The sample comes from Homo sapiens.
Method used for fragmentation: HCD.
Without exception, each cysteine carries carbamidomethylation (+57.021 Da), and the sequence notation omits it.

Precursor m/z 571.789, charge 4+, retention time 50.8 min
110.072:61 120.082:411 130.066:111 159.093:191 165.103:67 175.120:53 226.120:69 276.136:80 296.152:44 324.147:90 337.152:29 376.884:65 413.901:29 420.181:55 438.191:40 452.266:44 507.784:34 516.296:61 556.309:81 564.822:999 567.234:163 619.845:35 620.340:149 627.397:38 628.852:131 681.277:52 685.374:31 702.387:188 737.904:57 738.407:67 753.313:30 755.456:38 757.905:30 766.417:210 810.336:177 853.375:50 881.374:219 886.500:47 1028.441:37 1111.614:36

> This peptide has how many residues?
Residues: 18.

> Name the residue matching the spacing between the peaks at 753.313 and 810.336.
The distance between the peaks is 57.023, which fits the residue mass of glycine (G), 57.021.

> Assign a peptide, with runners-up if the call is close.
HWNEWGAFQPQMQSLRRL
Reliability: secure, 99%
Next best: none

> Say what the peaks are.
imm. H at 110.072, imm. F at 120.082, imm. W at 159.093, internal QP at 226.120, internal FQ at 276.136, a2 at 296.152, b2 at 324.147, y9+++ at 376.884, b3-H2O at 420.181, b3 at 438.191, y7++ at 452.266, y8-NH3++ at 507.784, y8++ at 516.296, y9-NH3++ at 556.309, y9++ at 564.822, b4 at 567.234, y10-H2O++ at 619.845, y10-NH3++ at 620.340, y5-NH3 at 627.397, y10++ at 628.852, y11++ at 702.387, y12++ at 737.904, y12++ iso1 at 738.407, b5 at 753.313, y6-NH3 at 755.456, y13-NH3++ at 757.905, y13++ at 766.417, b6 at 810.336, a7 at 853.375, b7 at 881.374, y7-NH3 at 886.500, b8 at 1028.441, y9-NH3 at 1111.614

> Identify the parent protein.
Beta-crystallin B1 (CRYBB1, P53674), residues 215 to 232.

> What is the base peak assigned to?
The ion at m/z 564.822 is y9++, corresponding to the last 9 residues (PQMQSLRRL), charge 2+.

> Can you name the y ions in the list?
y7, y8, y9, y10, y11, y12 and y13.

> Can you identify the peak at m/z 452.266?
The peak at m/z 452.266 belongs to y7++, i.e. the last 7 residues (MQSLRRL), charge 2+.